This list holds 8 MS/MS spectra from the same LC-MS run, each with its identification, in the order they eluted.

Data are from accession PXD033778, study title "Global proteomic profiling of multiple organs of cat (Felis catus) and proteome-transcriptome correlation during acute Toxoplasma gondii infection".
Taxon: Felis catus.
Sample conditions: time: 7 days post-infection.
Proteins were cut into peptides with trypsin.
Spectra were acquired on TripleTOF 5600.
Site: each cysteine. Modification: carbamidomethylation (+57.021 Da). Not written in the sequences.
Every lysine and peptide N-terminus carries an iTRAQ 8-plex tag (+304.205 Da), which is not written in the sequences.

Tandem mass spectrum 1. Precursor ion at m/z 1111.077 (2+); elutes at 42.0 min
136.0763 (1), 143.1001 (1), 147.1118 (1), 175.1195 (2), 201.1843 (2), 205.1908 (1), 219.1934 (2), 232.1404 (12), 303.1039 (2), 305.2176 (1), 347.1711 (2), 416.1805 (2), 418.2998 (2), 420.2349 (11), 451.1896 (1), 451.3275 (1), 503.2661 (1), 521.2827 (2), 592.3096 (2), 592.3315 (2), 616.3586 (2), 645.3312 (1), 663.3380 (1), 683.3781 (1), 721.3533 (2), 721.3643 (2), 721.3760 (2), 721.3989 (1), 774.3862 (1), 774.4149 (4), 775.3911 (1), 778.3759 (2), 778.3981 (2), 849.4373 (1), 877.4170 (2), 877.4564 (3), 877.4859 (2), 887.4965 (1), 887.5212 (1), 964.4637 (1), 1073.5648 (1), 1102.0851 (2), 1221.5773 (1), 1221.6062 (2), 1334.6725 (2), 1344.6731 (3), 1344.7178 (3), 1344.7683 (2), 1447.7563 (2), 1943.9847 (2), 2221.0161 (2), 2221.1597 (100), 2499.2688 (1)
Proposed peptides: {"DTAEGVSQELISAGLVDGR": "99%"}
Modifications: only the fixed ones; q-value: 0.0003; From protein: Serine/threonine-protein kinase OSR1 (OXSR1, A0ABI7WPD7); Protein's organism: Felis catus
Identified fragments: 2221.1597: precursor; 232.1404: y2; 420.2349: b1; 774.4149: y8; 877.4564: b6; 1344.7178: y13; 592.3315: b3; 521.2827: b2; 1334.6725: b10; 1102.0851: precursor-H2O^2; 1447.7563: b11; 778.3981: b5; 721.3643: b4; 347.1711: y3; 175.1195: y1; 887.4965: y9; 1221.5773: b9

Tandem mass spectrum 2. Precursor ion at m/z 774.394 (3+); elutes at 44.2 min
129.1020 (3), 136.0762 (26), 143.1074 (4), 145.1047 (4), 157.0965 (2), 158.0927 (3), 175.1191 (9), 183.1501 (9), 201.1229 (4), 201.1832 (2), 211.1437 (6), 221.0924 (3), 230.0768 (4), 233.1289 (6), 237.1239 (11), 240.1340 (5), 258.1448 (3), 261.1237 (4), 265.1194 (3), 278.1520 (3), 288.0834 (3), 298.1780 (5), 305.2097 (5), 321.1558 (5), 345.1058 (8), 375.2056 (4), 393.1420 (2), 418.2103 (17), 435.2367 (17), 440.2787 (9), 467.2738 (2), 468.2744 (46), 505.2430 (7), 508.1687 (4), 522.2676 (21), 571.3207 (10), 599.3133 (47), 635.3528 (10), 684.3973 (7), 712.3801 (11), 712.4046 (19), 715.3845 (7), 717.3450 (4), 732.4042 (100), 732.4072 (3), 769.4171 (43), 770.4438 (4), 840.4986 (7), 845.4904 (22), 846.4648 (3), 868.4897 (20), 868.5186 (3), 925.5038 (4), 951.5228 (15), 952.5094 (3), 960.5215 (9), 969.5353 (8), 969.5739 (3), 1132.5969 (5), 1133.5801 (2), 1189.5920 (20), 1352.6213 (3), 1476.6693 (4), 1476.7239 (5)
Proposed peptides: {"YMIGVTYGGDDIPLSPYR": "99%"}
Modifications: only the fixed ones; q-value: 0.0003; From protein: Calponin-homology (CH) domain-containing protein (FLNB, A0ABI7YC43); Protein's organism: Felis catus
Identified fragments: 732.4042: y6; 599.3133: b2; 468.2744: b1; 769.4171: b4; 136.0762: Y immonium; 845.4904: y7; 522.2676: y4; 868.4897: b5; 1189.5920: y11; 712.4046: b3; 435.2367: y3; 418.2103: y3-NH3; 951.5228: b6-H2O; 237.1239: int(TY-CO); 571.3207: a2; 635.3528: y5; 175.1191: y1; 440.2787: a1; 183.1501: int(IP-CO); 960.5215: y8; 969.5353: b6; 345.1058: int(GGDD); 840.4986: a5; 505.2430: y4-NH3; 715.3845: y6-NH3; 684.3973: a3; 211.1437: int(IP); 233.1289: int(PY-CO); 240.1340: int(GVT-H2O); 1132.5969: b7; 298.1780: int(PLS); 321.1558: y2-NH3; 1476.7239: b11; 201.1229: int(VT); 261.1237: int(PY); 230.0768: int(GGD); 288.0834: int(GDD); 158.0927: y1-NH3; 258.1448: int(GVT); 1352.6213: y12; 221.0924: int(YG); 265.1194: int(TY); 129.1020: int(GV-CO); 393.1420: int(YGGD); 157.0965: int(GV)

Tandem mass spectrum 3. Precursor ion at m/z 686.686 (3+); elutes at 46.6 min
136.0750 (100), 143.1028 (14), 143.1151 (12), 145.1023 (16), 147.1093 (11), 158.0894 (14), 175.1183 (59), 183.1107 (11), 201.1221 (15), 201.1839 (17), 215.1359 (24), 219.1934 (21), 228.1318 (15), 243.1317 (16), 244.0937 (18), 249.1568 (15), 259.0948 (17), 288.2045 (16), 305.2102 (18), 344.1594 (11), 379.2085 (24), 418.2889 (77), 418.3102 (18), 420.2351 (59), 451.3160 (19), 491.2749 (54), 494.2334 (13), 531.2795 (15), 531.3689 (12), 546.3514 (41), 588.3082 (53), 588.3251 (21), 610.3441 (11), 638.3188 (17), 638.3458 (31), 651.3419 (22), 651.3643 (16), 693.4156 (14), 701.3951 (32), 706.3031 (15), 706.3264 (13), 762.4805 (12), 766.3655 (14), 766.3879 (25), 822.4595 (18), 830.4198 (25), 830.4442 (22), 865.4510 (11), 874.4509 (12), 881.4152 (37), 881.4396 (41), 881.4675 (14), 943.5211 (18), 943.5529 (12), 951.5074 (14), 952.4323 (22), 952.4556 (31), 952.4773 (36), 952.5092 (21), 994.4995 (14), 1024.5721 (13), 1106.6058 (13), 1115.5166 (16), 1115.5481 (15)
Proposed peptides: {"LQFEELEVDYEAIR": "90%"}
Modifications: only the fixed ones; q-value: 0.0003; From protein: BICD cargo adaptor 2 (BICD2, A0ABI7X2Q4); Protein's organism: Felis catus
Identified fragments: 136.0750: Y immonium; 418.2889: b1; 175.1183: y1; 546.3514: b2; 651.3419: y5; 305.2102: cleaved tag; 822.4595: b4; 288.2045: y2; 158.0894: y1-NH3; 951.5074: b5; 693.4156: b3; 994.4995: y8; 766.3655: y6; 865.4510: y7

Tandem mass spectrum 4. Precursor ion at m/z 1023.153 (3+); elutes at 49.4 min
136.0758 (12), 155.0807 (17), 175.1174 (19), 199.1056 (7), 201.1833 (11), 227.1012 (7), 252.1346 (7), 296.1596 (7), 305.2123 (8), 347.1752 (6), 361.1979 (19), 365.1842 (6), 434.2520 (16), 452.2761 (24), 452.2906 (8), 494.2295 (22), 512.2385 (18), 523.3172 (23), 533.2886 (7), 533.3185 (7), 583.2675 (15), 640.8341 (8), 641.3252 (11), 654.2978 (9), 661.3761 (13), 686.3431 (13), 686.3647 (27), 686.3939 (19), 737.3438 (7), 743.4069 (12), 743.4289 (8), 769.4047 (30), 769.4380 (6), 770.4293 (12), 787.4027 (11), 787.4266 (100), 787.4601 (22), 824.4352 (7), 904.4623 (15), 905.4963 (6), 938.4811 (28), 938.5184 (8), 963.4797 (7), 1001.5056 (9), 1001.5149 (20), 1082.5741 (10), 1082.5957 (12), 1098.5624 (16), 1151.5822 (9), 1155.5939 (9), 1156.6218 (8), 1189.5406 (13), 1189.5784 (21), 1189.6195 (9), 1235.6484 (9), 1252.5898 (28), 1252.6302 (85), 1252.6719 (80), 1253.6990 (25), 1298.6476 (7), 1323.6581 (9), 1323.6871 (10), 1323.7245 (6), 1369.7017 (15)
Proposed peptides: {"EVQYNPTYETMFAPEFGPENPFR": "90%"}
Modifications: only the fixed ones; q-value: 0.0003; From protein: Pre-mRNA-processing factor 17 (CDC40, M3WJC0); Protein's organism: Felis catus
Identified fragments: 938.4811: b5; 175.1174: y1; 434.2520: b1; 1189.5406: y10; 661.3761: b3; 136.0758: Y immonium; 305.2123: cleaved tag; 824.4352: b4; 533.3185: b2

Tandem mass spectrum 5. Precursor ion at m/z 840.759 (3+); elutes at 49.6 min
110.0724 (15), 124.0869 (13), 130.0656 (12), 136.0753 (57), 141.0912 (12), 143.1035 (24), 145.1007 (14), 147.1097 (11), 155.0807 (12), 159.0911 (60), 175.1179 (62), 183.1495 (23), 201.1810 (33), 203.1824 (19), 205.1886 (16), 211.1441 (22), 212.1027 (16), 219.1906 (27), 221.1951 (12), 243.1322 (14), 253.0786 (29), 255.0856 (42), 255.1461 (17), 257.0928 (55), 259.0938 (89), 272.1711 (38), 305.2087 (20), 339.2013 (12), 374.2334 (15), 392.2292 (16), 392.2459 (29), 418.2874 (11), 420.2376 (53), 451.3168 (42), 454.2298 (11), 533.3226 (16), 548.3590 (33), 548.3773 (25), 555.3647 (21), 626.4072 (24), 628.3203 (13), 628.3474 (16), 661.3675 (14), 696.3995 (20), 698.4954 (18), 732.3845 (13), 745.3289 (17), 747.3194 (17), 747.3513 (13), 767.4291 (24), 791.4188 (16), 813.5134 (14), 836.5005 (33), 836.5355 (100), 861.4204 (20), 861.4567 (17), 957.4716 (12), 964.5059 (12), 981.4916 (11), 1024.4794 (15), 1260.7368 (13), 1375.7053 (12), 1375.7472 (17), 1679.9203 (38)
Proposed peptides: {"SPNEEYTWEEDPLAGIIPR": "99%"}
Modifications: only the fixed ones; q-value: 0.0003; From protein: Kinesin motor domain-containing protein (KIF11, A0ABI7XG54); Protein's organism: Felis catus
Identified fragments: 836.5355: y8; 175.1179: y1; 159.0911: W immonium; 136.0753: Y immonium; 272.1711: y2; 392.2459: b1; 626.4072: y6; 555.3647: y5; 861.4204: b5; 255.1461: y2-NH3; 1024.4794: b6; 732.3845: b4; 339.2013: int(PLAG)

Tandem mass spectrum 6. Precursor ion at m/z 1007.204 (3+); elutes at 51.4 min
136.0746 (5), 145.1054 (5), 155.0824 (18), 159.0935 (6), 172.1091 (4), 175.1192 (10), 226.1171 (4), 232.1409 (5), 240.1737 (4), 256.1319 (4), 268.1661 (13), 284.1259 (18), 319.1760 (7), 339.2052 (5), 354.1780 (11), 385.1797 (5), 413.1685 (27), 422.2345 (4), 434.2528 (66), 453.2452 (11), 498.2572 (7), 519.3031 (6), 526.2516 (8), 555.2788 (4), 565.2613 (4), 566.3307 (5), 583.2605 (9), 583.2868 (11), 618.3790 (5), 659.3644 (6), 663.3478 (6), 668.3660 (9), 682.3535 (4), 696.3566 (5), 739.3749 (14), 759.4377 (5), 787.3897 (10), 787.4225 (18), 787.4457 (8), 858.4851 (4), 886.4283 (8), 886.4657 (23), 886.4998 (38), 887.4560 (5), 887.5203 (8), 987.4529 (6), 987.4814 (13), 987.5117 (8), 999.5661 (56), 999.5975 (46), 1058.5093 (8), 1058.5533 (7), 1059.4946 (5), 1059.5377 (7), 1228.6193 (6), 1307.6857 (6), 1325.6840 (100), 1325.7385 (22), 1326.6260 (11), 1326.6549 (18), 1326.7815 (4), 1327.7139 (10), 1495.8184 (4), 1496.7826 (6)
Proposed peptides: {"EPQQVIPGEELGLPGLATFGYSLSGR": "99%"}
Modifications: only the fixed ones; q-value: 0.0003; From protein: Integrin subunit alpha 3 (ITGA3, A0ABI7Z194); Protein's organism: Felis catus
Identified fragments: 1325.6840: y13; 434.2528: b1; 999.5661: b6; 886.4998: b5; 413.1685: int(PGEE); 787.4225: b4; 284.1259: int(PGE); 155.0824: int(PG); 739.3749: y7; 268.1661: int(IPG); 987.4814: y9; 453.2452: int(PQQV); 354.1780: int(PQQ); 175.1192: y1; 526.2516: int(PGEEL); 1058.5093: y10; 886.4283: y8; 1058.5533: y21-H2O^2; 319.1760: y3; 663.3478: y13^2; 1228.6193: y12; 1307.6857: y13-H2O; 659.3644: b3; 339.2052: int(PGLA); 232.1409: y2; 136.0746: Y immonium; 566.3307: int(PQQVI); 682.3535: y6; 226.1171: int(PQ); 1495.8184: y15

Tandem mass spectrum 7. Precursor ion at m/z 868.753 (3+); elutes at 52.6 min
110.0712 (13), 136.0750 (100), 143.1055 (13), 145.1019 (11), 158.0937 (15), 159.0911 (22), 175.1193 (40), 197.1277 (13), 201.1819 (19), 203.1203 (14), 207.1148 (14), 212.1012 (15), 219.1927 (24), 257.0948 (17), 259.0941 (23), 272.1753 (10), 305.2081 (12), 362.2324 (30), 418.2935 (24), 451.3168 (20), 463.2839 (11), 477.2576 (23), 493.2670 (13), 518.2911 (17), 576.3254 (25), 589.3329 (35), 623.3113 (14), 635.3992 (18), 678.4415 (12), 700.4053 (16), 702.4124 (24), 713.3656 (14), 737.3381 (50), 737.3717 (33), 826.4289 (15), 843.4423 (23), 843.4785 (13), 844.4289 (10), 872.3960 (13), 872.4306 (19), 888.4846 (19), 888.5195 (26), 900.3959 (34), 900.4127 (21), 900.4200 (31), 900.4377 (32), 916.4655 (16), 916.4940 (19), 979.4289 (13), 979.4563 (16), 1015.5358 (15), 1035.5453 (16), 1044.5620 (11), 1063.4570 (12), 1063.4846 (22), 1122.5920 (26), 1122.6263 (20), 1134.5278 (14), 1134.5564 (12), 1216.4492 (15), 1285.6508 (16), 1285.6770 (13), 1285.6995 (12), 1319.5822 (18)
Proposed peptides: {"GTCNYYANAYSFWLATIER": "99%"}
Modifications: only the fixed ones; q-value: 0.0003; From protein: Collagen IV NC1 domain-containing protein (COL4A1, A0ABI7WFR4); Protein's organism: Felis catus
Identified fragments: 136.0750: Y immonium; 175.1193: y1; 589.3329: y5; 900.4200: b5; 362.2324: b1; 1122.5920: y9; 702.4124: y6; 1063.4846: b6; 159.0911: W immonium; 888.4846: y7; 1319.5822: b9; 518.2911: y4; 1285.6508: y10; 1035.5453: y8; 158.0937: y1-NH3; 623.3113: b3; 1134.5278: b7; 463.2839: b2

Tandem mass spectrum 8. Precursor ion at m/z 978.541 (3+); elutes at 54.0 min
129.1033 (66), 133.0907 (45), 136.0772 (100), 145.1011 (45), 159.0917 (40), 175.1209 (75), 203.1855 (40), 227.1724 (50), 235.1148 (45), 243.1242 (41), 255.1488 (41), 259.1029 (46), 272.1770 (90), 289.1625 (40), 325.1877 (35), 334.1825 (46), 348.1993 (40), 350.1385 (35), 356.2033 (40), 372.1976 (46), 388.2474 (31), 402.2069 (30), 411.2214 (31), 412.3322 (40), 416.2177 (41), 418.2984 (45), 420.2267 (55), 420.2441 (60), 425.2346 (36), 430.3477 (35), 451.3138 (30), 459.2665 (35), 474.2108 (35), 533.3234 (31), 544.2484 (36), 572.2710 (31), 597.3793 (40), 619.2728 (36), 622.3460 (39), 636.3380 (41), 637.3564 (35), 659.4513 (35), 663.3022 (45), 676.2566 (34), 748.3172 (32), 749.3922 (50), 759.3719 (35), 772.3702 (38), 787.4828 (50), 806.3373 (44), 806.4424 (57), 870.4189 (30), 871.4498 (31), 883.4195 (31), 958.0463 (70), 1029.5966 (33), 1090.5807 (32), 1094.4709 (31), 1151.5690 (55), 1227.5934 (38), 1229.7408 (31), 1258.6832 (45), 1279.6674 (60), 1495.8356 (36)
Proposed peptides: {"LQLQTDSPALVALGAVDMALYAVGGR": "90%"}
Modifications: only the fixed ones; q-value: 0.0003; From protein: C4a anaphylatoxin (A0ABI7YU38); Protein's organism: Felis catus
Identified fragments: 136.0772: Y immonium; 175.1209: y1; 1279.6674: y13; 806.4424: y8; 1151.5690: y11; 787.4828: b4; 418.2984: b1; 1258.6832: b9; 289.1625: y3; 659.4513: b3; 459.2665: y5